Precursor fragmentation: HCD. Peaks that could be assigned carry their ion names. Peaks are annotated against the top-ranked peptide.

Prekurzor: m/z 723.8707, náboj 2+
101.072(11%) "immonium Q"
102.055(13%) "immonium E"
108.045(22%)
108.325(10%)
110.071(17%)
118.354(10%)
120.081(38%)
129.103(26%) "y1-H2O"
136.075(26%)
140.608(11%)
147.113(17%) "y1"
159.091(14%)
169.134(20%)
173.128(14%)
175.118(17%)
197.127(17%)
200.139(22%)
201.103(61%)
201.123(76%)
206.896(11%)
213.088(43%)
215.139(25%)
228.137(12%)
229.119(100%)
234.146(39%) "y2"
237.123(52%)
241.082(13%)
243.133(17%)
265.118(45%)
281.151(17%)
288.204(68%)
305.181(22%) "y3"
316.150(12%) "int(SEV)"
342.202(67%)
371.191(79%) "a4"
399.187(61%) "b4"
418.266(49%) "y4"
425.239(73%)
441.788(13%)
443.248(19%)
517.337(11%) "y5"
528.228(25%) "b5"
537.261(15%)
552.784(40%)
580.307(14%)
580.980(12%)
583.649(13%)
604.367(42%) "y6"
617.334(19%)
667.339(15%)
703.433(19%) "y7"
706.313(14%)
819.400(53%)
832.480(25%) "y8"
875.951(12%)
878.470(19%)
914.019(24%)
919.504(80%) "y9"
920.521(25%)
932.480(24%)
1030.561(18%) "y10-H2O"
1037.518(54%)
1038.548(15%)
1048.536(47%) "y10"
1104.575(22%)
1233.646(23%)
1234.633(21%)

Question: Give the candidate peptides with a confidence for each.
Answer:
- (pyro)-QSSLESEVSVLASK, 0.99

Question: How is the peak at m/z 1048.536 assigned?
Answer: m/z 1048.536 is y10: the last 10 residues (ESEVSVLASK), charge 1+.

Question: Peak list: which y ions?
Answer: y1, y2, y3, y4, y5, y6, y7, y8, y9 and y10.